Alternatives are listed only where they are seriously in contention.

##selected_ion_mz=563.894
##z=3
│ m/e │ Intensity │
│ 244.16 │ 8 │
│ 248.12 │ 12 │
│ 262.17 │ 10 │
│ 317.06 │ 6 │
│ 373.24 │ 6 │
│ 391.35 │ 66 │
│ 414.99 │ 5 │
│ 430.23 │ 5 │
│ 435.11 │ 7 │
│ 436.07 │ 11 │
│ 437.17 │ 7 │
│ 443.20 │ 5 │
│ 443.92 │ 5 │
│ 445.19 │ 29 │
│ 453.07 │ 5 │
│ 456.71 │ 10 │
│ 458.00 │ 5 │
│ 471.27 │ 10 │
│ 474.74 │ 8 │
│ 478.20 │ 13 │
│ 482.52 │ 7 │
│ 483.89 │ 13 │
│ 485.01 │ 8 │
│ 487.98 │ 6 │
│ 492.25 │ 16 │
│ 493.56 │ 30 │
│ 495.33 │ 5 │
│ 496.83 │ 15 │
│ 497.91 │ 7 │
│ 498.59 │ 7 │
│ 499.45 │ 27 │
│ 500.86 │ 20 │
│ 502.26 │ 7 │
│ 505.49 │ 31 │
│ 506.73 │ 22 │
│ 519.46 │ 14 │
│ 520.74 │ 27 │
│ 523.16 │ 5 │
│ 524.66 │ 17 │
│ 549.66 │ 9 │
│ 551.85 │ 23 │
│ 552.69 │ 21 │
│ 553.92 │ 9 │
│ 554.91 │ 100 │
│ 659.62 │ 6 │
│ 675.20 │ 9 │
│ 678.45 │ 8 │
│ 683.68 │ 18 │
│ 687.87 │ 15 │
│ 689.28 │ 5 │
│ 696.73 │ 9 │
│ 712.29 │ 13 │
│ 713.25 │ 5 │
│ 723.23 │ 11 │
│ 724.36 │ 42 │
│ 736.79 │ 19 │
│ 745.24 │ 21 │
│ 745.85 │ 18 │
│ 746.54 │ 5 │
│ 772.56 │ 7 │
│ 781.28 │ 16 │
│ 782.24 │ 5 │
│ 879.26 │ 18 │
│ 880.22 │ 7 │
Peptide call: no confident match

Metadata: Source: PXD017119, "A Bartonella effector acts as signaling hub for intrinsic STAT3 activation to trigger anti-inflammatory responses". The sample under study is from Mus musculus. Sample conditions: strain: JAWS II; extract: TiO2 phosphopeptide enrichment. The measurements were made on LTQ Orbitrap Elite. The fragment scans are low resolution (about ±0.5 m/z).